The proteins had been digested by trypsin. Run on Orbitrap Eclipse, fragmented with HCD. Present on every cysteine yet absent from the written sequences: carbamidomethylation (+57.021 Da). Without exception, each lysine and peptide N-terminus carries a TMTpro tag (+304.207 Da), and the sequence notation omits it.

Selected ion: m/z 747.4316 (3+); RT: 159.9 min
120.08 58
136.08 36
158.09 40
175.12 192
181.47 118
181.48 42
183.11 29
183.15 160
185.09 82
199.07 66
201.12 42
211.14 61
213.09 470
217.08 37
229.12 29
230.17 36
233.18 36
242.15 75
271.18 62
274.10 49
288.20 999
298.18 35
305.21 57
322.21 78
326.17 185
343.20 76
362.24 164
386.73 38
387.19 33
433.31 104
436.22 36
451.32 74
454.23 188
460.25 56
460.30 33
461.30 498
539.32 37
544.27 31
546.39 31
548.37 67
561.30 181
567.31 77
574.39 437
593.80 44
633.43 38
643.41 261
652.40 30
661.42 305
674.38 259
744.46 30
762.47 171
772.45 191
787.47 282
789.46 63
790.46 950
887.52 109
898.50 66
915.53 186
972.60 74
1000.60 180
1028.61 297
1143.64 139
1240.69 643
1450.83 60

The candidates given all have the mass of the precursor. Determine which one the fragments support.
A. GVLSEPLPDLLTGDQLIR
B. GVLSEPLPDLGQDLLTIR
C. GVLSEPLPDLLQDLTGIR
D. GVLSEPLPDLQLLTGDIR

D; GVLSEPLPDLQLLTGDIR. The matched b and y ions number 14 for A, 14 for B, 15 for C and 18 for D.

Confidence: 99%
Explained peaks:
y1-NH3: 158.09
y1: 175.12
internal-LS-H2O: 183.11
internal-PL-CO: 183.15
internal-PD-CO: 185.09
internal-SE-H2O: 199.07
internal-LS: 201.12
internal-PL: 211.14
internal-PD: 213.09
internal-SE: 217.08
internal-DL: 229.12
internal-LQ: 242.15
y2-NH3: 271.18
internal-TGD: 274.10
y2: 288.20
intact tag: 305.21
internal-LPD: 326.17
b1: 362.24
internal-LTGD: 387.19
a2: 433.31
internal-PDLQ: 454.23
y4: 460.25
b2: 461.30
y5-NH3: 544.27
a3: 546.39
y5: 561.30
internal-PDLQL: 567.31
b3: 574.39
a4: 633.43
b4-H2O: 643.41
b4: 661.42
y6: 674.38
a5: 762.47
b5-H2O: 772.45
y7: 787.47
b5: 790.46
b6: 887.52
y8-NH3: 898.50
y8: 915.53
a7: 972.60
b7: 1000.60
y9: 1028.61
y10: 1143.64
y11: 1240.69
y13: 1450.83